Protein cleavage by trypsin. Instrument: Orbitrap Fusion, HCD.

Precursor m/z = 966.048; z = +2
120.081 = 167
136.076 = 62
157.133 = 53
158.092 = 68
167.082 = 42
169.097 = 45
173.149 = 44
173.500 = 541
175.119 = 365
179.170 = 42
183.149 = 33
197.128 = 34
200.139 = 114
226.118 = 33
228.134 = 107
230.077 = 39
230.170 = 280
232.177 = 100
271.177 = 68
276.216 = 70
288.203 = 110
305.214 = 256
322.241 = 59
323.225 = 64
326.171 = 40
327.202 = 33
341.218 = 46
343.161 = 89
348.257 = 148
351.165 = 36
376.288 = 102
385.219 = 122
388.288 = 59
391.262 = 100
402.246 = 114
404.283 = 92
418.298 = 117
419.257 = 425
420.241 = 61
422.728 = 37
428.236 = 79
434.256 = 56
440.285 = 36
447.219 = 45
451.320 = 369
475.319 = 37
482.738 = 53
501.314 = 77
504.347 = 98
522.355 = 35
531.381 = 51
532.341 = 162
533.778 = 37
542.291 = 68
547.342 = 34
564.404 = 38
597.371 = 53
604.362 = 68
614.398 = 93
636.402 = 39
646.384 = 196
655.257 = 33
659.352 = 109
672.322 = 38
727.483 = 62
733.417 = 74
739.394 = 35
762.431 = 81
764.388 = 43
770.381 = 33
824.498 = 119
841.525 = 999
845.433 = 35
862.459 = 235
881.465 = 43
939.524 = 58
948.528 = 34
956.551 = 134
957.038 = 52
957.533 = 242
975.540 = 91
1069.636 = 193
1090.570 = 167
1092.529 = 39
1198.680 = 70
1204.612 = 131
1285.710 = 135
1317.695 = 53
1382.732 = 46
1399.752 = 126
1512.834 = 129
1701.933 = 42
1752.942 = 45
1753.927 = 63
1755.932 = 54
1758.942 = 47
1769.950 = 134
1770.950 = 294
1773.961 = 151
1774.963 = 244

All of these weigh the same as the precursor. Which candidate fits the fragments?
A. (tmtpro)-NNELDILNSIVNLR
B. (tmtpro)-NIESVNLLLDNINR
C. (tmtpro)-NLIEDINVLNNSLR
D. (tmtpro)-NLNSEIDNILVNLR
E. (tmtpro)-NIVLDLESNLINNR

Option D, (tmtpro)-NLNSEIDNILVNLR. Totals of matched b and y ions: 8 for A, 6 for B, 6 for C, 22 for D and 5 for E.

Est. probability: 0.99
Fragment matches: y1-NH3 at 158.09; y1 at 175.12; internal LN-CO at 200.14; internal LN at 228.13; internal DN at 230.08; y2-NH3 at 271.18; y2 at 288.20; whole tag at 305.21; internal LVN at 327.20; internal NIL at 341.22; internal IDN at 343.16; y3-NH3 at 385.22; a1 at 391.26; y3 at 402.25; b1 at 419.26; internal NILV at 440.29; y4 at 501.31; a2 at 504.35; b2 at 532.34; y5-NH3 at 597.37; y5 at 614.40; b3 at 646.38; y6 at 727.48; b4 at 733.42; y7-NH3 at 824.50; y7 at 841.53; b5-NH3 at 845.43; b5 at 862.46; y8-NH3 at 939.52; y8 at 956.55; parent-H2O(2+) at 957.04; parent-NH3(2+) at 957.53; b6 at 975.54; y9 at 1069.64; b7 at 1090.57; y10 at 1198.68; b8 at 1204.61; y11 at 1285.71; b9 at 1317.70; y12-NH3 at 1382.73; y12 at 1399.75; y13 at 1512.83